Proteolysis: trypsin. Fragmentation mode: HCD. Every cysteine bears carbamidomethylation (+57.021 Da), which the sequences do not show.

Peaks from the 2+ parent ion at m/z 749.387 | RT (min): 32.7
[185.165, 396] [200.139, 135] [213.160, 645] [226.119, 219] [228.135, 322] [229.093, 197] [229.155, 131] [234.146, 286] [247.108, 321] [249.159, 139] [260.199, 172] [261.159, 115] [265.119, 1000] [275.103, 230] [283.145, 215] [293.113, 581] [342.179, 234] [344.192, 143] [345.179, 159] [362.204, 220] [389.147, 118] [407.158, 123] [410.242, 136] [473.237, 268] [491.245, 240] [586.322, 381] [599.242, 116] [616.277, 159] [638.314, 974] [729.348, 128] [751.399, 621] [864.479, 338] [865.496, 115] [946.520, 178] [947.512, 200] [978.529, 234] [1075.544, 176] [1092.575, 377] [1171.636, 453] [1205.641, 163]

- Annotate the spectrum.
  234.146 y2
362.204 y3
491.245 y4
638.314 y5
751.399 y6
864.479 y7
978.529 y8
1092.575 y9
1205.641 y10
293.113 b2
344.192 y3-H2O
345.179 y3-NH3
473.237 y4-H2O
1075.544 y9-NH3
275.103 b2-H2O
616.277 b5-H2O
729.348 b6-H2O
265.119 a2
200.139 int LN-CO
228.135 int LN
229.093 int NN
261.159 int IF
342.179 int LNN

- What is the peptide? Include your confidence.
  EYLNNLIFEQSK, probability 99%

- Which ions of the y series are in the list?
  y2, y3, y4, y5, y6, y7, y8, y9 and y10.